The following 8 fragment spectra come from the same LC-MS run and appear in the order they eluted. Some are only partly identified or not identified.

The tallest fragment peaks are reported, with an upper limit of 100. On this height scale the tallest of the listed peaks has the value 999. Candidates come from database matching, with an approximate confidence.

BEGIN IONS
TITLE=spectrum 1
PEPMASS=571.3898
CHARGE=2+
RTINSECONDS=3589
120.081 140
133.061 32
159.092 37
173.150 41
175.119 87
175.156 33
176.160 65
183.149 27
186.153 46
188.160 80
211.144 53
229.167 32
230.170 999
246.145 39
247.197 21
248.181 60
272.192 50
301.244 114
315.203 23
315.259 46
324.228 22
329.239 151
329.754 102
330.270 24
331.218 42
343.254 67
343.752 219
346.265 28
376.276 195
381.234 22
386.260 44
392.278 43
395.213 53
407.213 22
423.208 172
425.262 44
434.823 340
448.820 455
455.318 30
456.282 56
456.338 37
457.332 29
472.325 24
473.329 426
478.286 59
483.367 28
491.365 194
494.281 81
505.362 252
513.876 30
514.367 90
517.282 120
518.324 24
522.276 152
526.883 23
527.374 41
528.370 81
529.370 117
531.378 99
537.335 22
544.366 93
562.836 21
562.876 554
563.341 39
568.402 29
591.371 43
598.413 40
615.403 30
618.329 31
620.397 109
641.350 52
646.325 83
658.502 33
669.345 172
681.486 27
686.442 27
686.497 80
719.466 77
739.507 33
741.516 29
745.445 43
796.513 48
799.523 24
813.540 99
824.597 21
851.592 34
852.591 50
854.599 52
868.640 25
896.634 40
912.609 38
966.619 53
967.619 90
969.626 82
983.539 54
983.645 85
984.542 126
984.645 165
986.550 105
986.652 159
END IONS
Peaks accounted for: 376.276 y1 +K[TMT6plex], 544.366 y3 +PA, 615.403 y4 +A, 686.442 y5 +A, 799.523 y6 +L, 343.254 b1 +[TMT6plex]-L, 456.338 b2 +L, 527.374 b3 +A, 598.413 b4 +A, 315.259 a1, 562.876 precursor-NH3++, 230.170 whole tag
Proposed peptide: [TMT6plex]-LLAAPAK[TMT6plex]
Posterior probability: 0.65
Alternative assignments: [TMT6plex]-LLAAAPK[TMT6plex] [0.25]

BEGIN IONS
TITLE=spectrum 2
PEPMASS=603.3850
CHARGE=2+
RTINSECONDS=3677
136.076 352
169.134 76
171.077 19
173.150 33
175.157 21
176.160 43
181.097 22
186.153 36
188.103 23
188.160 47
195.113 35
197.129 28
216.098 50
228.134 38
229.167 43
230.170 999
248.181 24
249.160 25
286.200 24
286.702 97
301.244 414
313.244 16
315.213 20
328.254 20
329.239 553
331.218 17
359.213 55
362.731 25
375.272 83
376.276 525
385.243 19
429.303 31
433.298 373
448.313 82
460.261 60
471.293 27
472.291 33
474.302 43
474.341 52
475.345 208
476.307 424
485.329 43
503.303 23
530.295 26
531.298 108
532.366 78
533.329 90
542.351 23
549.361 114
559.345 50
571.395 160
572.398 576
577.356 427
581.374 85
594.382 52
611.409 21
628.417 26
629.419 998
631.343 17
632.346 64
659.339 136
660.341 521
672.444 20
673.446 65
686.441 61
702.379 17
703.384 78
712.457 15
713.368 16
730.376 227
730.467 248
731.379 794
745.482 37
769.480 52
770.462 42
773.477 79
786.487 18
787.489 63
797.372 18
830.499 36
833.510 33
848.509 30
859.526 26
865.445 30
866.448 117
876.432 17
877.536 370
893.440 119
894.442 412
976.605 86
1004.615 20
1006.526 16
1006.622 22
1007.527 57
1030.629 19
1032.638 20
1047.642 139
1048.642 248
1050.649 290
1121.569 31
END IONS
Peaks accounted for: 376.276 y1 +K[TMT6plex], 433.298 y2 +G, 532.366 y3 +V, 629.419 y4 +P, 315.213 y4++, 730.467 y5 +T, 877.536 y6 +F, 329.239 b1 +[TMT6plex]-V, 476.307 b2 +F, 577.356 b3 +T, 773.477 b5 +PV, 830.499 b6 +G, 611.409 y4-H2O, 712.457 y5-H2O, 859.526 y6-H2O, 559.345 b3-H2O, 301.244 a1, 448.313 a2, 549.361 a3, 745.482 a5, 594.382 precursor-H2O++, 230.170 whole tag
Proposed peptide: [TMT6plex]-VFTPVGK[TMT6plex]
Posterior probability: 0.99
Modified residues: a TMT 6/10/11-plex tag on the N-terminus and a TMT 6/10/11-plex tag on K7; Theoretical neutral mass: 1204.7585 Da; Precursor mass error: -2.6 ppm; Explained intensity: 47%

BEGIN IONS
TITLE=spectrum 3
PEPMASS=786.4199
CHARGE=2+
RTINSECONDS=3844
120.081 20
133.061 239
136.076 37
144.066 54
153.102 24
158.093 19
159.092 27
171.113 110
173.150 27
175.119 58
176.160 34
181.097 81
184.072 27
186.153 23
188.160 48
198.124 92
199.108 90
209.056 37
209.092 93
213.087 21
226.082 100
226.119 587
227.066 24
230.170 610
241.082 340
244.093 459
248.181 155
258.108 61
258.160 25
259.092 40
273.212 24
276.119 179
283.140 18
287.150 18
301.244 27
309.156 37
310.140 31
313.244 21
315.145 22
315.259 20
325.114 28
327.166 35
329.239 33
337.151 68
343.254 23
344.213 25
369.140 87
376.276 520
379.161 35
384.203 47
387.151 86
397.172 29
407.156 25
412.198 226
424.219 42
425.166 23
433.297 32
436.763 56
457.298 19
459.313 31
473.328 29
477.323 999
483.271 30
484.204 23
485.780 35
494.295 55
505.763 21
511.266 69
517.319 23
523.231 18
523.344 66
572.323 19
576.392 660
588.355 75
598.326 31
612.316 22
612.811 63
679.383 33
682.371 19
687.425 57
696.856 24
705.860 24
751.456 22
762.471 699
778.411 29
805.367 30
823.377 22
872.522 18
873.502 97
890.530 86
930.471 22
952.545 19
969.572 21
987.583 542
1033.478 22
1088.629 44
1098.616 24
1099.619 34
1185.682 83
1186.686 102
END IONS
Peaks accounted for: 376.276 y1 +K[TMT6plex], 477.323 y2 +T, 576.392 y3 +V, 762.471 y4 +W, 890.530 y5 +Q, 987.583 y6 +P, 494.295 y6++, 1088.629 y7 +T, 1185.682 y8 +P, 144.066 b1 +[Acetyl]-T, 259.092 b2 +D, 387.151 b3 +Q, 484.204 b4 +P, 459.313 y2-H2O, 872.522 y5-H2O, 873.502 y5-NH3, 436.763 y5-H2O++, 969.572 y6-H2O, 485.780 y6-NH3++, 241.082 b2-H2O, 369.140 b3-H2O, 171.113 int(PT-CO), 181.097 int(PT-H2O), 198.124 int(QP-CO), 199.108 int(PT), 226.119 int(QP), 244.093 int(DQ), 287.150 int(QW-CO), 309.156 int(QPT-H2O), 315.145 int(QW), 327.166 int(QPT), 412.198 int(PQW), 424.219 int(QPTP), 511.266 int(PQWV), 612.316 int(PQWVT), 159.092 Imm-W, 230.170 whole tag, 1186.686 y8 M+1
Proposed peptide: [Acetyl]-TDQPTPQWVTK[TMT6plex]
Posterior probability: 0.99
Modified residues: acetylation on the N-terminus and a TMT 6/10/11-plex tag on K11; Theoretical neutral mass: 1570.8194 Da; Precursor mass error: +3.7 ppm; Explained intensity: 74%

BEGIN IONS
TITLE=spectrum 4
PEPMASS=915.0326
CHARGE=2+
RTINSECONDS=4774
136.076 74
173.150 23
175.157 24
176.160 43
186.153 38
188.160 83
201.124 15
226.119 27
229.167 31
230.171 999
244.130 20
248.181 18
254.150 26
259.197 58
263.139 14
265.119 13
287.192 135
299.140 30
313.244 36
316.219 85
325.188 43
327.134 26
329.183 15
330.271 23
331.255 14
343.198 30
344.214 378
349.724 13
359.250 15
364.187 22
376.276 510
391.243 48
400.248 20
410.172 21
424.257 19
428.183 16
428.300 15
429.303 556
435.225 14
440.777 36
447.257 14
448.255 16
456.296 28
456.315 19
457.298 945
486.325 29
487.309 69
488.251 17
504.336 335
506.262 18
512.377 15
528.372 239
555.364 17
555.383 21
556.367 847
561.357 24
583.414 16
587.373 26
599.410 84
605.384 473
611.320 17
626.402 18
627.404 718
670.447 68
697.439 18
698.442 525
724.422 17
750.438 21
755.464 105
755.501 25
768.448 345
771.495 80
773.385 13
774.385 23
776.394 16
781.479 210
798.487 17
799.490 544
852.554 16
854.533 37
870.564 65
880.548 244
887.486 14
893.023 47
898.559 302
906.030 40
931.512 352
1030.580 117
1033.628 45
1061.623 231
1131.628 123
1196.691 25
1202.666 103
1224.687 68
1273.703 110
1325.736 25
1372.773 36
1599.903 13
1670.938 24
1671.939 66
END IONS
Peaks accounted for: 376.276 y1 +K[TMT6plex], 504.336 y2 +Q, 605.384 y3 +T, 768.448 y4 +Y, 931.512 y5 +Y, 1030.580 y6 +V, 1131.628 y7 +T, 1202.666 y8 +A, 1273.703 y9 +A, 1372.773 y10 +V, 287.192 b1 +[TMT6plex]-G, 344.214 b2 +G, 457.298 b3 +L, 556.367 b4 +V, 627.404 b5 +A, 698.442 b6 +A, 799.490 b7 +T, 898.559 b8 +V, 1061.623 b9 +Y, 1224.687 b10 +Y, 1325.736 b11 +T, 359.250 y1-NH3, 486.325 y2-H2O, 487.309 y2-NH3, 587.373 y3-H2O, 750.438 y4-H2O, 781.479 b7-H2O, 880.548 b8-H2O, 259.197 a1, 316.219 a2, 429.303 a3, 528.372 a4, 599.410 a5, 670.447 a6, 771.495 a7, 870.564 a8, 1033.628 a9, 1196.691 a10, 906.030 precursor-H2O++, 201.124 int(TV), 226.119 int(AAT-H2O), 244.130 int(AAT), 263.139 int(VY), 265.119 int(YT), 299.140 int(YY-CO), 327.134 int(YY), 343.198 int(VAAT), 364.187 int(TVY), 410.172 int(YYT-H2O), 428.183 int(YYT), 435.225 int(ATVY), 136.076 Imm-Y, 230.171 whole tag
Proposed peptide: [TMT6plex]-GGLVAATVYYTQK[TMT6plex]
Posterior probability: 0.99
Modified residues: a TMT 6/10/11-plex tag on the N-terminus and a TMT 6/10/11-plex tag on K13; Theoretical neutral mass: 1828.0500 Da; Precursor mass error: +0.3 ppm; Explained intensity: 89%

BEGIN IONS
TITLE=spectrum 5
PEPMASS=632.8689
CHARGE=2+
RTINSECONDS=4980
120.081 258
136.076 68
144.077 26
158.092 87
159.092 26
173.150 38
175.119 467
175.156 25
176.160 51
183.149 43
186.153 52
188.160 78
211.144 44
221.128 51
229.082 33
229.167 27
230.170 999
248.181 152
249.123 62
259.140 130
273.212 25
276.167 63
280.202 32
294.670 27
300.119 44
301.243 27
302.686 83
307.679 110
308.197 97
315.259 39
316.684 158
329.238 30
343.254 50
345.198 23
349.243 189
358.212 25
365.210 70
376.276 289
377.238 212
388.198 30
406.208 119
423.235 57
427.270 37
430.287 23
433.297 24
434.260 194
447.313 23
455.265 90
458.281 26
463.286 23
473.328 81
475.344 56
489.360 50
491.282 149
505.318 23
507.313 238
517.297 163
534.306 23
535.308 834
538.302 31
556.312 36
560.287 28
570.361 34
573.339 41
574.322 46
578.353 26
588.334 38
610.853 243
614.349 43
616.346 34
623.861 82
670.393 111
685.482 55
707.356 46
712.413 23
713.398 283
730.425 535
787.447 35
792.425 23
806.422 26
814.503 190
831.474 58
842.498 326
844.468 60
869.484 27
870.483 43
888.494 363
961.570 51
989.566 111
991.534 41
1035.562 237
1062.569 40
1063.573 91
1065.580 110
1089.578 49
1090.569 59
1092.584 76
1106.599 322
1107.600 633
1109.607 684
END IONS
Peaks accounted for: 175.119 y1 +R, 276.167 y2 +T, 423.235 y3 +F, 730.425 y6 +PPI, 831.474 y7 +T, 888.494 y8 +G, 377.238 b1 +[TMT6plex]-F, 434.260 b2 +G, 535.308 b3 +T, 842.498 b6 +PPI, 989.566 b7 +F, 158.092 y1-NH3, 259.140 y2-NH3, 406.208 y3-NH3, 616.346 y5-NH3, 712.413 y6-H2O, 713.398 y6-NH3, 870.483 y8-H2O, 517.297 b3-H2O, 614.349 b4-H2O, 349.243 a1, 507.313 a3, 814.503 a6, 961.570 a7, 623.861 precursor-H2O++, 183.149 int(PI-CO), 211.144 int(PI), 221.128 int(FT-CO), 249.123 int(FT), 308.197 int(PPI), 358.212 int(PIF), 455.265 int(PPIF), 556.312 int(PPIFT), 120.081 Imm-F, 230.170 whole tag
Proposed peptide: [TMT6plex]-FGTPPIFTR
Posterior probability: 0.99
Modified residues: a TMT 6/10/11-plex tag on the N-terminus; Theoretical neutral mass: 1263.7178 Da; Precursor mass error: +4.3 ppm; Explained intensity: 55%

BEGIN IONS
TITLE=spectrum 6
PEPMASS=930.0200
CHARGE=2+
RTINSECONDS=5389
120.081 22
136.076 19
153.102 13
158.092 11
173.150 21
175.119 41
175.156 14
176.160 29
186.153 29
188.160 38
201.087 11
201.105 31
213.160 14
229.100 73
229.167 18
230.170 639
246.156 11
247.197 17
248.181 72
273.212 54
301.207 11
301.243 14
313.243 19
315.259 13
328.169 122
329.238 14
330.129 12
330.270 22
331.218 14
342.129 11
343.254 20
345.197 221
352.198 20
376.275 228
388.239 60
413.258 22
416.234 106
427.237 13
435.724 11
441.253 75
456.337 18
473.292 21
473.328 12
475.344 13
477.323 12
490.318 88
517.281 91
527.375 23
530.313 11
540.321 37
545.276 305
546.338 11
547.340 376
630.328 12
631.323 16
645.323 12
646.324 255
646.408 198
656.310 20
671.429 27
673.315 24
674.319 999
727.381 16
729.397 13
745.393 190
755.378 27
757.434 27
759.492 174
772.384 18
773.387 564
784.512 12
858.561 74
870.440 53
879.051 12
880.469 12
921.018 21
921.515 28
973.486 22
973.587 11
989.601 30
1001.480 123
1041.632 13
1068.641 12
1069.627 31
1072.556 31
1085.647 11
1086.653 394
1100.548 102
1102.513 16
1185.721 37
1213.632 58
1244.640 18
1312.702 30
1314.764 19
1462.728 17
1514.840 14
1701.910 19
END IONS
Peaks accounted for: 376.275 y1 +K[TMT6plex], 490.318 y2 +N, 547.340 y3 +G, 646.408 y4 +V, 759.492 y5 +L, 858.561 y6 +V, 989.601 y7 +M, 1086.653 y8 +P, 1185.721 y9 +V, 1314.764 y10 +E, 1514.840 y12 +AE, 345.197 b1 +[TMT6plex]-D, 416.234 b2 +A, 545.276 b3 +E, 674.319 b4 +E, 773.387 b5 +V, 870.440 b6 +P, 1001.480 b7 +M, 1100.548 b8 +V, 1213.632 b9 +L, 1312.702 b10 +V, 473.292 y2-NH3, 530.313 y3-NH3, 1069.627 y8-NH3, 656.310 b4-H2O, 755.378 b5-H2O, 388.239 a2, 517.281 a3, 646.324 a4, 745.393 a5, 973.486 a7, 1072.556 a8, 921.018 precursor-H2O++, 921.515 precursor-NH3++, 201.087 int(AE), 201.105 int(PM-CO), 213.160 int(VL), 229.100 int(PM), 328.169 int(VPM), 330.129 int(AEE), 427.237 int(VPMV), 441.253 int(PMVL), 540.321 int(PMVLV), 230.170 whole tag
Proposed peptide: [TMT6plex]-DAEEVPMVLVGNK[TMT6plex]
Posterior probability: 0.99
Modified residues: a TMT 6/10/11-plex tag on the N-terminus and a TMT 6/10/11-plex tag on K13; Theoretical neutral mass: 1858.0276 Da; Precursor mass error: -1.1 ppm; Explained intensity: 86%

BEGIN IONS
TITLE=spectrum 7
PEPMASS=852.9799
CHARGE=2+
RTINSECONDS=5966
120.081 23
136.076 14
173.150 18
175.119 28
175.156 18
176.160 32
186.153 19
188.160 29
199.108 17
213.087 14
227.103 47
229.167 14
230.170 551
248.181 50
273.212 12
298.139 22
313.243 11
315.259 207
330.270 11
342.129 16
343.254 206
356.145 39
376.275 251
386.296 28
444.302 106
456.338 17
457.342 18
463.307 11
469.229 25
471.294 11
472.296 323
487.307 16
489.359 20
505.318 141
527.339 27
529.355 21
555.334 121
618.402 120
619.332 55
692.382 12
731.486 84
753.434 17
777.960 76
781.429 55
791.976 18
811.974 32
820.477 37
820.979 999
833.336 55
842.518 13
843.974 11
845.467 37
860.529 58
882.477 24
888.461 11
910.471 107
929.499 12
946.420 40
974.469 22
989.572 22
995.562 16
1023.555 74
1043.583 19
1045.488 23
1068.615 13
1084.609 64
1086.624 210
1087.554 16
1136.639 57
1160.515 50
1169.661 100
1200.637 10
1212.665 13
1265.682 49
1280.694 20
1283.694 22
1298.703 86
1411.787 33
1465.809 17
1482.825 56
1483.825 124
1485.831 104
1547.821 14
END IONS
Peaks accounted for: 376.275 y1 +K[TMT6plex], 505.318 y2 +E, 618.402 y3 +L, 731.486 y4 +L, 860.529 y5 +E, 989.572 y6 +E, 1086.624 y7 +P, 343.254 b1 +[TMT6plex]-I, 472.296 b2 +E, 619.332 b3 +M[Oxidation], 974.469 b6 +PEE, 1087.554 b7 +L, 1200.637 b8 +L, 487.307 y2-H2O, 842.518 y5-H2O, 1068.615 y7-H2O, 1169.661 y8-CH4SO, 1298.703 y9-CH4SO, 555.334 b3-CH4SO, 781.429 b5-CH4SO, 910.471 b6-CH4SO, 1023.555 b7-CH4SO, 1136.639 b8-CH4SO, 1265.682 b9-CH4SO, 315.259 a1, 444.302 a2, 820.979 precursor-CH4SO++, 843.974 precursor-H2O++, 356.145 int(PEE), 469.229 int(PEEL), 230.170 whole tag
Proposed peptide: [TMT6plex]-IEM[Oxidation]PEELLEK[TMT6plex]
Posterior probability: 0.99
Modified residues: a TMT 6/10/11-plex tag on the N-terminus, oxidation on M3 and a TMT 6/10/11-plex tag on K10; Theoretical neutral mass: 1703.9421 Da; Precursor mass error: +1.8 ppm; Explained intensity: 74%

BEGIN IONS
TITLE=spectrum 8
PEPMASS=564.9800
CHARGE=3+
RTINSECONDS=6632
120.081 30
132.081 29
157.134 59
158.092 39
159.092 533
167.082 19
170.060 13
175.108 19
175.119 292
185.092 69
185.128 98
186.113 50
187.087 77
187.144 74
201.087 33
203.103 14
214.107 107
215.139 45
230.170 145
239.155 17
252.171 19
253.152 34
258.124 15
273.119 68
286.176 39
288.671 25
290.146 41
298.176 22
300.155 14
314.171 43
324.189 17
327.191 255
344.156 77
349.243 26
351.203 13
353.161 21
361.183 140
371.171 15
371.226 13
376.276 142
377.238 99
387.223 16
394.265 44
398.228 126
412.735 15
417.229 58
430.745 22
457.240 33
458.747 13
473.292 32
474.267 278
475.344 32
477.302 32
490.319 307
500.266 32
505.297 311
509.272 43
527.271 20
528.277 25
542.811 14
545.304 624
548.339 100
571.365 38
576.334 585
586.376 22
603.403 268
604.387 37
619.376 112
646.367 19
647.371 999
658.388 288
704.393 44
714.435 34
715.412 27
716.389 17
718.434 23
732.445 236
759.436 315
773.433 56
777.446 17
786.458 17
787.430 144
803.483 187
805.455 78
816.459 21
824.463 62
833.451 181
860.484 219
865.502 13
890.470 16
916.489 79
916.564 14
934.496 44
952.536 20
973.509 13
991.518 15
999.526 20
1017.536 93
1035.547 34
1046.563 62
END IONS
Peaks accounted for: 175.119 y1 +R, 290.146 y2 +D, 361.183 y3 +A, 474.267 y4 +L, 545.304 y5 +A, 658.388 y6 +L, 759.436 y7 +T, 860.484 y8 +T, 430.745 y8++, 1046.563 y9 +W, 377.238 b1 +[TMT6plex]-F, 505.297 b2 +Q, 576.334 b3 +A, 647.371 b4 +A, 833.451 b5 +W, 934.496 b6 +T, 1035.547 b7 +T, 158.092 y1-NH3, 273.119 y2-NH3, 344.156 y3-NH3, 457.240 y4-NH3, 528.277 y5-NH3, 916.489 b6-H2O, 1017.536 b7-H2O, 349.243 a1, 477.302 a2, 548.339 a3, 619.376 a4, 805.455 a5, 157.134 int(LA-CO), 175.108 int(TT-CO), 185.092 int(TT-H2O), 185.128 int(LA), 187.144 int(TL-CO), 203.103 int(TT), 215.139 int(TL), 258.124 int(AW), 286.176 int(TLA), 300.155 int(LAD), 387.223 int(TTLA), 120.081 Imm-F, 159.092 Imm-W, 230.170 whole tag
Proposed peptide: [TMT6plex]-FQAAWTTLALADR
Posterior probability: 0.99
Modified residues: a TMT 6/10/11-plex tag on the N-terminus; Theoretical neutral mass: 1691.9198 Da; Precursor mass error: -1.0 ppm; Explained intensity: 68%

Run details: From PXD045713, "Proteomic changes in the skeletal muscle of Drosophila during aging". Sample species: Drosophila melanogaster. Cleavage enzyme: trypsin. Mass spectrometer: Orbitrap Fusion. Fragmentation method: HCD.